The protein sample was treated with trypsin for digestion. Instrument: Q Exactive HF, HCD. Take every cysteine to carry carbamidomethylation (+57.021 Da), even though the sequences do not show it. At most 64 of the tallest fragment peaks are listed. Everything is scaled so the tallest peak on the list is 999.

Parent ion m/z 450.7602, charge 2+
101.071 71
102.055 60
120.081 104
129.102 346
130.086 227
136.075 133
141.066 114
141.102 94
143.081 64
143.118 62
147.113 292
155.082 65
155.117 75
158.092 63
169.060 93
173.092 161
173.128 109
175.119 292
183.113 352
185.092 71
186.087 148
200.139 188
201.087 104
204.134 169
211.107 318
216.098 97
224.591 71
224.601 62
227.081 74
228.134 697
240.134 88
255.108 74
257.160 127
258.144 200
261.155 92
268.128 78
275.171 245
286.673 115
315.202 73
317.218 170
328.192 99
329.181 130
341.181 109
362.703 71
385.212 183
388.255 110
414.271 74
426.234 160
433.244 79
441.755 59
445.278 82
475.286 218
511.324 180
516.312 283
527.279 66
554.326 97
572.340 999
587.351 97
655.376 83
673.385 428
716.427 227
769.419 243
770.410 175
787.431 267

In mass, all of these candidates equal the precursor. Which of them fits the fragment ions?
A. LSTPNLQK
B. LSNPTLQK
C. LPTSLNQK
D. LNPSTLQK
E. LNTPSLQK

LNTPSLQK, option E. Per candidate, the matched b and y ions number 4 for A, 4 for B, 3 for C, 6 for D and 11 for E.

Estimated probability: 0.99
Ion assignments: 572.34 = y5 | 228.13 = b2 | 673.39 = y6 | 129.10 = y1-H2O | 211.11 = b2-NH3 | 147.11 = y1 | 787.43 = y7 | 275.17 = y2 | 769.42 = y7-H2O | 130.09 = y1-NH3 | 475.29 = y4 | 258.14 = y2-NH3 | 200.14 = a2 | 385.21 = y7-H2O^2+ | 770.41 = y7-NH3 | 426.23 = b4 | 329.18 = b3 | 257.16 = y2-H2O | 286.67 = y5^2+ | 388.26 = y3 | 328.19 = y6-H2O^2+ | 554.33 = y5-H2O | 216.10 = NT internal | 655.38 = y6-H2O | 101.07 = imm Q | 185.09 = PS internal | 441.76 = parent-H2O^2+